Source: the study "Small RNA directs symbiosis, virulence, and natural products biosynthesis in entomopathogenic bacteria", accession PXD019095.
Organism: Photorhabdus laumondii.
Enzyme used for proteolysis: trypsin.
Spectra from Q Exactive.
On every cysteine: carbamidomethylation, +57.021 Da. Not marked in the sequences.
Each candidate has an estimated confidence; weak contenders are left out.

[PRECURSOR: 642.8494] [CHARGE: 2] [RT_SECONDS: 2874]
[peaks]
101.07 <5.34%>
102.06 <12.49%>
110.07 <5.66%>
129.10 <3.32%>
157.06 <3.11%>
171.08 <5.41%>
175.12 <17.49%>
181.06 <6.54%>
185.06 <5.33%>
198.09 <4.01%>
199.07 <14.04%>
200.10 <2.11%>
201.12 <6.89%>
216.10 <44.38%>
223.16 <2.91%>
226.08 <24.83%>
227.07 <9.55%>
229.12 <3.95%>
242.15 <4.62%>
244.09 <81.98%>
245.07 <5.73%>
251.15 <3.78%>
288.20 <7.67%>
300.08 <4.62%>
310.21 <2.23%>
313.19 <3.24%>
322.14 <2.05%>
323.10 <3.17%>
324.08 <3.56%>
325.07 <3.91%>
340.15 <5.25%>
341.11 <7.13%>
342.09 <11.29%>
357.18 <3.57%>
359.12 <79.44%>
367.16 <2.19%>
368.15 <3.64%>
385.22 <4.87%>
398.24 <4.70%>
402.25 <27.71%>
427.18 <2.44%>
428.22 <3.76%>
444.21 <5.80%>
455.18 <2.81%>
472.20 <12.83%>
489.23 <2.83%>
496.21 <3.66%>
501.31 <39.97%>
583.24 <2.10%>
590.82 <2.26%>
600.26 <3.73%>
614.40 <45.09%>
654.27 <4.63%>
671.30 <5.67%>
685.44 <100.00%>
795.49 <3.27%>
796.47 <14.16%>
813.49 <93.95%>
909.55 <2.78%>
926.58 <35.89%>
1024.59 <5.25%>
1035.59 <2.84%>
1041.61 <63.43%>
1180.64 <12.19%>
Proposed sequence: NEDLQALVNIR
Conf.: confident, 99%
Calculated mass: 1283.6834 Da
Bond coverage: 9 of 10
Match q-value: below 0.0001
Neutral mass: 1283.684 Da
Order not shown by the fragments: N1-E2
Ions assigned: 175.12 = y1 +R, 288.20 = y2 +I, 402.25 = y3 +N, 501.31 = y4 +V, 614.40 = y5 +L, 685.44 = y6 +A, 813.49 = y7 +Q, 926.58 = y8 +L, 1041.61 = y9 +D, 244.09 = b2 +NE, 359.12 = b3 +D, 472.20 = b4 +L, 600.26 = b5 +Q, 671.30 = b6 +A, 385.22 = y3-17, 796.47 = y7-17, 909.55 = y8-17, 1024.59 = y9-17, 226.08 = b2-18, 227.07 = b2-17, 341.11 = b3-18, 342.09 = b3-17, 455.18 = b4-17, 583.24 = b5-17, 654.27 = b6-17, 216.10 = a2, 444.21 = a4, 200.10 = int. QA, 201.12 = int. DL-28, 229.12 = int. DL, 242.15 = int. LQ, 245.07 = int. ED, 313.19 = int. LQA, 357.18 = int. DLQ, 398.24 = int. ALVN, 428.22 = int. DLQA, 101.07 = immonium Q, 102.06 = immonium E